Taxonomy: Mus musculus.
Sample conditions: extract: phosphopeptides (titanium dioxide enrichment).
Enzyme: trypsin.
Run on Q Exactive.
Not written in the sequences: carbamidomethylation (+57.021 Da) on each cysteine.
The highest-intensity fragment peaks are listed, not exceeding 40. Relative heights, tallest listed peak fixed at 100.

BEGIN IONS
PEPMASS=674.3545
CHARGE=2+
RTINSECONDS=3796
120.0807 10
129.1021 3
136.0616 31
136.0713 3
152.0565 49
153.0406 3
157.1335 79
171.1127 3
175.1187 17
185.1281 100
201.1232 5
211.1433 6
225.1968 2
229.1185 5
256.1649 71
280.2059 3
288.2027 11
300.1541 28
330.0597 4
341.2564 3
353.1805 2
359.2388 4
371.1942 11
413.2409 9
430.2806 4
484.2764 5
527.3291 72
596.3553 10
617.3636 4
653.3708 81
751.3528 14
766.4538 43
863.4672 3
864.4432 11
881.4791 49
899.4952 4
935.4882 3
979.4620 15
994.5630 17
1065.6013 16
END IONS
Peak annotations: y1+ 175.1187 | y2+ 288.2027 | y3+ 359.2388 | y4+ 430.2806 | y5+ 527.3291 | y7+ 751.3528 | y9+ 979.4620 | b2+ 185.1281 | b3+ 256.1649 | b5+ 484.2764 | y6-H3PO4+ 596.3553 | y7-H3PO4+ 653.3708 | y8-H3PO4+ 766.4538 | y9-H3PO4+ 881.4791 | y10-H3PO4+ 994.5630 | y11-H3PO4+ 1065.6013 | a2+ 157.1335 | LG internal 171.1127 | LD-CO internal 201.1232 | LD internal 229.1185 | ALD internal 300.1541 | LALD internal 413.2409
Shortlist: {"ALALDLGS[+79.9663]PAALR": "high"}
Formula: C56H99N16O20P; Error: -1.1 ppm; Explained intensity: 81%; Bonds covered: 10 of 12; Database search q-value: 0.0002; Protein match: Rho guanine nucleotide exchange factor 40 (Arhgef40, Q3UPH7); Protein's organism: Mus musculus; Order not fixed by the main ion series: A1-L2, G7-S8